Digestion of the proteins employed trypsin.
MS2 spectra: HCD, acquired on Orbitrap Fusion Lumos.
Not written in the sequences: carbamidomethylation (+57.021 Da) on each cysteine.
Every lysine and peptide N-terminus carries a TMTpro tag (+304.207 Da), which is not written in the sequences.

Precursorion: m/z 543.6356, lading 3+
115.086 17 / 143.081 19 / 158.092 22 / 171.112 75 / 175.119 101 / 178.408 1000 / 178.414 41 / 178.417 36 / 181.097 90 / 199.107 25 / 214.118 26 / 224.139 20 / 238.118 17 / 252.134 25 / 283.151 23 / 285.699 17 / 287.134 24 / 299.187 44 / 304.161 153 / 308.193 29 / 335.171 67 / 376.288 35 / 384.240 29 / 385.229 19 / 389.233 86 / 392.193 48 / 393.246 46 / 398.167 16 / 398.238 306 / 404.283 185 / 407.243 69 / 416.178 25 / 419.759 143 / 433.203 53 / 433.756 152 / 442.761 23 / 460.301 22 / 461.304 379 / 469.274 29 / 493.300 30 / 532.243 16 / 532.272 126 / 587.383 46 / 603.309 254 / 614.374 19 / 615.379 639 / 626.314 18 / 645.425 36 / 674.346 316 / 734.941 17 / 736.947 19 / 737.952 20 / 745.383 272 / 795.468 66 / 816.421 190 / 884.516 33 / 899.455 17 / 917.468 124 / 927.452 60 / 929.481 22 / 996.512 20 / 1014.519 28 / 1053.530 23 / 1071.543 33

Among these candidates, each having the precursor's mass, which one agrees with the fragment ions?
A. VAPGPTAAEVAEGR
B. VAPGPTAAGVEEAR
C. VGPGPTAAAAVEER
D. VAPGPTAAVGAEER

VGPGPTAAAAVEER (C). Counting the matched b and y ions gives 3 for A, 3 for B, 15 for C and 4 for D.

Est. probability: 0.99
Fragment ions: [(115.086, "internal AA-CO"), (143.081, "internal AA"), (158.092, "y1-NH3"), (171.112, "internal AV"), (175.119, "y1"), (181.097, "internal PT-H2O"), (199.107, "internal PT"), (214.118, "internal AAA"), (252.134, "internal PGP"), (287.134, "y2-NH3"), (304.161, "y2"), (376.288, "a1"), (404.283, "b1"), (416.178, "y3-NH3"), (433.203, "y3"), (461.304, "b2"), (532.272, "y4"), (587.383, "a4"), (603.309, "y5"), (615.379, "b4"), (674.346, "y6"), (745.383, "y7"), (795.468, "b6-H2O"), (816.421, "y8"), (884.516, "b7"), (899.455, "y9-H2O"), (917.468, "y9"), (996.512, "y10-H2O"), (1014.519, "y10"), (1053.530, "y11-H2O"), (1071.543, "y11")]